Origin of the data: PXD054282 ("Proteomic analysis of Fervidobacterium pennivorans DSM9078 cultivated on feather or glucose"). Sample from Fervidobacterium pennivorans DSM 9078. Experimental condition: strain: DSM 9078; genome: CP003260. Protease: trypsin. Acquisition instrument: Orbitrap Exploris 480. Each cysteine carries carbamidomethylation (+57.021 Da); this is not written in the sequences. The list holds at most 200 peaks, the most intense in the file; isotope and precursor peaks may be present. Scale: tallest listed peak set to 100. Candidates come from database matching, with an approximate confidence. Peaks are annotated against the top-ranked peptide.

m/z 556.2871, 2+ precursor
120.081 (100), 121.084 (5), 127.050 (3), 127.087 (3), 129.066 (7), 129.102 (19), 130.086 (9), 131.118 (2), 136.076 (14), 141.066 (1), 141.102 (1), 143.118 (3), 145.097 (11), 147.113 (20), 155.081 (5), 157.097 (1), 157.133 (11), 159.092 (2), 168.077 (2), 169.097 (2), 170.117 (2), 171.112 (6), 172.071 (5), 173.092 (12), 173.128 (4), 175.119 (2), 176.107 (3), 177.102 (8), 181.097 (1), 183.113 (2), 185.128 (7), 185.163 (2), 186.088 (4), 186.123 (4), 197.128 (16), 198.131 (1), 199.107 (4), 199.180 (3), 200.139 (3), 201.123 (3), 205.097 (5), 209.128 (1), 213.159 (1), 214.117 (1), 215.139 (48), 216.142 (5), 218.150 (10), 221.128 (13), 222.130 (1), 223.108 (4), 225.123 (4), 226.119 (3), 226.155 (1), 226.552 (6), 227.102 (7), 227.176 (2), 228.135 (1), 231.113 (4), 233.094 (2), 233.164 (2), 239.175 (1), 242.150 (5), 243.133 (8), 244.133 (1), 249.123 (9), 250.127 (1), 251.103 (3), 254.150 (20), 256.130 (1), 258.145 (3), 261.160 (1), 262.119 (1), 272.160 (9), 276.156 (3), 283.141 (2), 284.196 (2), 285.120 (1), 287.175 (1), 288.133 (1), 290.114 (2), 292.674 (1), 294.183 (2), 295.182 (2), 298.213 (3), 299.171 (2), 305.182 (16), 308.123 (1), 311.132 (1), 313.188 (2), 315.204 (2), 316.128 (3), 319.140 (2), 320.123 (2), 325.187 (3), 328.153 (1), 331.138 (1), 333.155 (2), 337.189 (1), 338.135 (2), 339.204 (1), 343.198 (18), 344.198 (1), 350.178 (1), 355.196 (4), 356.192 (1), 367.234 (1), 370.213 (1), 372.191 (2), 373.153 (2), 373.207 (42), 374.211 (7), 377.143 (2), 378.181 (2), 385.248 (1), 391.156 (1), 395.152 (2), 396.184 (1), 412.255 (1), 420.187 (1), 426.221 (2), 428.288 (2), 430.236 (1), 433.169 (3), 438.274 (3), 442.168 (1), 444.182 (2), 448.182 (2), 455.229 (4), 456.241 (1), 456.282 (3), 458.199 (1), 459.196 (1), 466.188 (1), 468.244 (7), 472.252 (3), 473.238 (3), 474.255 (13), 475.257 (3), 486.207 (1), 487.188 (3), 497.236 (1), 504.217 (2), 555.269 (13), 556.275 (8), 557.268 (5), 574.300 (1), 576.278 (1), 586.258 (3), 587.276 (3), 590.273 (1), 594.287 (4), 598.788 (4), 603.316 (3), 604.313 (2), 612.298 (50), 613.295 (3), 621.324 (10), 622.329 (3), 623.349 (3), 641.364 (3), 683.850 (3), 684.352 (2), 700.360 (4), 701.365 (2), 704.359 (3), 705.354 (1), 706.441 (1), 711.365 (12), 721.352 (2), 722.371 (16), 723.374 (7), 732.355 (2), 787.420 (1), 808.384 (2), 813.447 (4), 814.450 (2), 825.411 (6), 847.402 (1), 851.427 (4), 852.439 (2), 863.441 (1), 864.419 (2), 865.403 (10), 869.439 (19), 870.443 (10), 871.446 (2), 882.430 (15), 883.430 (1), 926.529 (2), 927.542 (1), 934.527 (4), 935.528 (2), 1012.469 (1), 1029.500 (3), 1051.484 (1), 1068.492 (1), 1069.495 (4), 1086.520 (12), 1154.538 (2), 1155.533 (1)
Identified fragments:
imm(F): 120.081
imm(F) iso1: 121.084
y1-H2O: 129.102
y1-NH3: 130.086
y1: 147.113
a2: 215.139
a2 iso1: 216.142
b2-H2O: 225.123
b2: 243.133
y2-H2O: 258.145
y2: 276.156
internal TPE: 328.153
y3-H2O: 355.196
b3-H2O: 372.191
y3: 373.207
y3 iso1: 374.211
y7-H2O++: 426.221
y4-H2O: 456.241
b4-H2O: 473.238
y4: 474.255
y4 iso1: 475.257
internal FTFT: 497.236
y5-H2O: 603.316
y5: 621.324
y5 iso1: 622.329
y6-H2O: 704.359
b6-H2O: 721.352
y6: 722.371
y6 iso1: 723.374
y7-H2O: 851.427
y7: 869.439
y7 iso1: 870.443
y7 iso2: 871.446
Best match: EIFTFTPEK (confidence 99%)
Calculated monoisotopic mass: 1110.5597 Da
Matched intensity: 38%
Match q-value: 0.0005
Source protein: Transcriptional regulator (Ferpe_0635, H9UB71)
Protein positions: 198-206
Organism: Fervidobacterium pennivorans